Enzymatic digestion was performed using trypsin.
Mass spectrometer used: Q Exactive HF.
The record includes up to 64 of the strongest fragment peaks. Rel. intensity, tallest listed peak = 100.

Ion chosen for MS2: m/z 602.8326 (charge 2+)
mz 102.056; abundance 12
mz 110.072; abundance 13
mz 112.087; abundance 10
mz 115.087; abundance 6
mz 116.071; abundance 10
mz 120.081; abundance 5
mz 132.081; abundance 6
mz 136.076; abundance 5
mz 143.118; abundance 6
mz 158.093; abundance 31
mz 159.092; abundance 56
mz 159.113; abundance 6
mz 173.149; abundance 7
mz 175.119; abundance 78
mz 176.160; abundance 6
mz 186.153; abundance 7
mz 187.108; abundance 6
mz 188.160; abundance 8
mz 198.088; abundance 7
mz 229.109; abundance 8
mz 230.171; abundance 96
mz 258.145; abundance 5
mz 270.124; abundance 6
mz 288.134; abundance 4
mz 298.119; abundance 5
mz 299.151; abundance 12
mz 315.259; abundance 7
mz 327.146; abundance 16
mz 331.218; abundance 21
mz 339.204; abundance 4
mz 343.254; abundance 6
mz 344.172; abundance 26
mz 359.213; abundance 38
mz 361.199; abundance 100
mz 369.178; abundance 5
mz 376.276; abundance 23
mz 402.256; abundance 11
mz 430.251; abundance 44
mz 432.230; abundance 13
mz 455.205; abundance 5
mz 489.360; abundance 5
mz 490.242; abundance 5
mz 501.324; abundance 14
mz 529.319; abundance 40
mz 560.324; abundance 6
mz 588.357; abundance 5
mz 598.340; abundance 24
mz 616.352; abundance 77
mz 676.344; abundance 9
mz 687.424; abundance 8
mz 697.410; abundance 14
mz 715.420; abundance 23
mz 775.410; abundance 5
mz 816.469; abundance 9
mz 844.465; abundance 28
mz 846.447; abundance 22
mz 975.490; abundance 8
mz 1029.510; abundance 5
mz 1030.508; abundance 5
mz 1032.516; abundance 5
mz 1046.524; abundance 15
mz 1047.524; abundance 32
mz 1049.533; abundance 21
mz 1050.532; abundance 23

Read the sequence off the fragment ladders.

Precursor at m/z 602.8326 and 2+, hence neutral mass 1203.651 Da.

Starting from water plus a proton (19.018), the y series reads from the C-terminus:
y1 175.119: +156.101 = R
y2 361.199: +186.080 = W
y3 490.242: +129.043 = E
y5 676.344: +186.102 = perhaps S + V (order unknown)
y6 775.410: +99.066 = V
y7 846.447: +71.037 = A
From the last y ion to the whole peptide (MH+): 358.21 = E with the terminal +229.16

We read the b series from the N-terminus, starting from a proton (1.007):
b1 359.213: +358.206 = E with the terminal +229.16
b2 430.251: +71.038 = A
b3 529.319: +99.068 = V
b4 616.352: +87.033 = S
b5 715.420: +99.068 = V
b6 844.465: +129.045 = E
Final b -> MH+ less water: 342.18 = perhaps R + W (order unknown)

The peptide assignment is (+229.16)-EAVSVEWR, for which the calculated mass is 1203.645 Da.

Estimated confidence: confident, 99%
Assignments: y2 = 361.199 | whole tag = 230.171 | y1 = 175.119 | b4 = 616.352 | Imm-W = 159.092 | b2 = 430.251 | b3 = 529.319 | b1 = 359.213 | y1-NH3 = 158.093 | b6 = 844.465 | y2-NH3 = 344.172 | b4-H2O = 598.340 | b5 = 715.420 | y7 = 846.447 | a1 = 331.218 | a3 = 501.324 | b5-H2O = 697.410 | Imm-E = 102.056 | a2 = 402.256 | Imm-R-NH3 = 112.087 | a6 = 816.469 | y5 = 676.344 | a5 = 687.424 | internal VS-CO = 159.113 | internal VS = 187.108 | a4 = 588.357 | y6 = 775.410 | internal AVS = 258.145 | y3 = 490.242